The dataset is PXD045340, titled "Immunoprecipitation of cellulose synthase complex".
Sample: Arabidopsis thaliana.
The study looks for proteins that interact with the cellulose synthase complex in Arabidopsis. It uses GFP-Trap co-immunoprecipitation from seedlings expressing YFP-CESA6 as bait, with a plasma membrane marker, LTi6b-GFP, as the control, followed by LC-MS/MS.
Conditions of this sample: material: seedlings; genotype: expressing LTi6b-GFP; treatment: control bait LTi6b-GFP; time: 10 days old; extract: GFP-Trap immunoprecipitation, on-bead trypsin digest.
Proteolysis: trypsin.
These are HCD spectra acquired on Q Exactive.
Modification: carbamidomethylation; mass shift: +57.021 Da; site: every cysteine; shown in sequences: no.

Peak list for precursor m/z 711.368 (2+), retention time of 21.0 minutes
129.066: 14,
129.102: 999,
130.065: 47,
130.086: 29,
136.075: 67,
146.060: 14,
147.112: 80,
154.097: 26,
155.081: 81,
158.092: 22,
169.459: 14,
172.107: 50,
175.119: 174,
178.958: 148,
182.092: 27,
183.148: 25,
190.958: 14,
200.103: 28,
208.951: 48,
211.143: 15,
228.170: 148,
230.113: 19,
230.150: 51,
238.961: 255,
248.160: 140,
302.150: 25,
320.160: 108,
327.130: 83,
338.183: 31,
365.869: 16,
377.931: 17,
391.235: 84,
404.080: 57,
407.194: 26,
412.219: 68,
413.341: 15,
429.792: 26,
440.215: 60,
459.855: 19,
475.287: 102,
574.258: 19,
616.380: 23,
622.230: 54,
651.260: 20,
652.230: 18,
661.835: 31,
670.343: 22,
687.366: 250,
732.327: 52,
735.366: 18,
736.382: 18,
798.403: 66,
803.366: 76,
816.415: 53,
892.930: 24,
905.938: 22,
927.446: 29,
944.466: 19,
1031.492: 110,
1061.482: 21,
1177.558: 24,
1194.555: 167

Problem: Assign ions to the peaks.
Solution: 147.112 [y1] | 248.160 [y2] | 475.287 [y4] | 687.366 [y6] | 816.415 [y7] | 944.466 [y8] | 1031.492 [y9] | 1194.555 [y10] | 661.835 [y11++] | 228.170 [b2] | 391.235 [b3] | 735.366 [b6] | 1061.482 [b9] | 129.102 [y1-H2O] | 130.086 [y1-NH3] | 230.150 [y2-H2O] | 670.343 [y6-NH3] | 798.403 [y7-H2O] | 927.446 [y8-NH3] | 211.143 [b2-NH3] | 327.130 [int(PDN)] | 440.215 [int(PDNI)] | 136.075 [imm Y]

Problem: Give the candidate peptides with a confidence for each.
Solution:
1. VKYSQEPDNITK (0.99)

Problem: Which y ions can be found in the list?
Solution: y1, y2, y4, y6, y7, y8, y9, y10 and y11.

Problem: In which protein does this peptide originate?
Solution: Large ribosomal subunit protein uL22z (RPL17A, Q93VI3), residues 2 to 13; the same sequence is also encoded elsewhere (other genes: 1).